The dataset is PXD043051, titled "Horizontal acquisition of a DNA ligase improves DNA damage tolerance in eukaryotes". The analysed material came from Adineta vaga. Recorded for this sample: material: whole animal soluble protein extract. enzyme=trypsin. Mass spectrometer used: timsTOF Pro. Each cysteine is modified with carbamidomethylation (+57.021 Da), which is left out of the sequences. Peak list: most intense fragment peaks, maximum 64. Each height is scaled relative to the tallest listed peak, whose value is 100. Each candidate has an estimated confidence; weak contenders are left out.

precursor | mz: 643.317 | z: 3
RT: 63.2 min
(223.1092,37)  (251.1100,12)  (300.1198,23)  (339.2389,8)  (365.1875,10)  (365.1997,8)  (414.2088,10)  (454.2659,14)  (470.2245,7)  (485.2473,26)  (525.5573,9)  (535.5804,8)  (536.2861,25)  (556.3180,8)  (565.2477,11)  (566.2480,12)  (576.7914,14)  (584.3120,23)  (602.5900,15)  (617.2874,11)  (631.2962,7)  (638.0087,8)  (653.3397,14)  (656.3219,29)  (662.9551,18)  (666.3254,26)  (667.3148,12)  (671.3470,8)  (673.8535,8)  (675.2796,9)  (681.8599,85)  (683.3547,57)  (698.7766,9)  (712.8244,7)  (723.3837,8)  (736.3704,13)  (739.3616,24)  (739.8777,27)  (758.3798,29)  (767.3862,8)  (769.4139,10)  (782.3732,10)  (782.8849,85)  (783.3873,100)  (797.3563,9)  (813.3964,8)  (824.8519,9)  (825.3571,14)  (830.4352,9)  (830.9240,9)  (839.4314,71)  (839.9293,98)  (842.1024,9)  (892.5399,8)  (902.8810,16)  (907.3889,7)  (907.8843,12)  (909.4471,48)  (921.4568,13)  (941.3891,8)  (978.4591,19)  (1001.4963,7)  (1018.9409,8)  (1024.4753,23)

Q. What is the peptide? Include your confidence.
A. {"SYLSDPIKDPEFFGNAK": "firm, 99%"}

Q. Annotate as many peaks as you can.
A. 783.3873 = y14(2+) 13C, 839.9293 = y15(2+) 13C, 681.8599 = y12(2+), 782.8849 = y14(2+), 839.4314 = y15(2+), 683.3547 = y6, 909.4471 = y8, 223.1092 = a2, 758.3798 = b7-18, 666.3254 = y6-17, 536.2861 = y5, 300.1198 = internal SDP, 1024.4753 = y9, 576.7914 = y10(2+), 454.2659 = internal DPIK, 566.2480 = b5, 830.9240 = y15-17(2+), 830.4352 = y15-18(2+), 339.2389 = internal PIK, 470.2245 = internal KDPE, 1001.4963 = b9-18